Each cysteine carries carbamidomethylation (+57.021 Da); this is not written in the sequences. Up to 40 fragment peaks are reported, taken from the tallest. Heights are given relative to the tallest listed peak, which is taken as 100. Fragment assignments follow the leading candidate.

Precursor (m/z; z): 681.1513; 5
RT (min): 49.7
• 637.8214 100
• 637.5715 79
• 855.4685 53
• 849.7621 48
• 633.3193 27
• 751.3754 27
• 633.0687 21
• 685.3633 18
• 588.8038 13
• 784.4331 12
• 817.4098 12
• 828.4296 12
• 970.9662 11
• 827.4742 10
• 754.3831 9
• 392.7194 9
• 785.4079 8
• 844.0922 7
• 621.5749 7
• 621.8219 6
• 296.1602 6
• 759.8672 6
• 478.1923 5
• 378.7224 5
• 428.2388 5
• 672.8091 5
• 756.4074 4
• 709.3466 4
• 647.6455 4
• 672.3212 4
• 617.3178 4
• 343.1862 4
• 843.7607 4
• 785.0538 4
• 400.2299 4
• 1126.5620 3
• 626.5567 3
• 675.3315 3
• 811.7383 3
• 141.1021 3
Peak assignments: 709.3466 -> y13^2; 759.8672 -> y14^2 +T; 970.9662 -> y18^2; 647.6455 -> y18^3; 1126.5620 -> y21^2 +PLT; 751.3754 -> y21^3; 785.0538 -> y22^3 +T; 817.4098 -> y23^3 +P; 849.7621 -> y24^3 +P; 685.3633 -> b6; 343.1862 -> b6^2; 784.4331 -> b7 +V; 392.7194 -> b7^2; 855.4685 -> b8 +A; 428.2388 -> b8^2; 827.4742 -> a8; 296.1602 -> PPT internal
Hits:
1. LRGTQEVAPPTPLTPTSHTANTSPRPVSGM[+15.9949]ER | good, 90%
Modified residues: oxidation on M30; Elemental formula: C143H237N45O49S; Monoisotopic mass: 3400.7158 Da; Error: +1.3 ppm; Explained intensity: 41%; Cleavages seen: 9 of 31; Protein's organism: Homo sapiens; Measured neutral mass: 3400.720 Da; Residues whose order the peaks leave open: L1-E6, P12-T14, P15-H18, A20-R32

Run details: The sample was sourced from Homo sapiens. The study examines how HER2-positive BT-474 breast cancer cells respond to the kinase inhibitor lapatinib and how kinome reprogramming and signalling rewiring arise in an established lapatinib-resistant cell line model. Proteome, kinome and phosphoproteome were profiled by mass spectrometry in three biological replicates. Experimental condition: material: cultured breast cancer cells. For digestion, trypsin was used. Fragment ions were generated by HCD.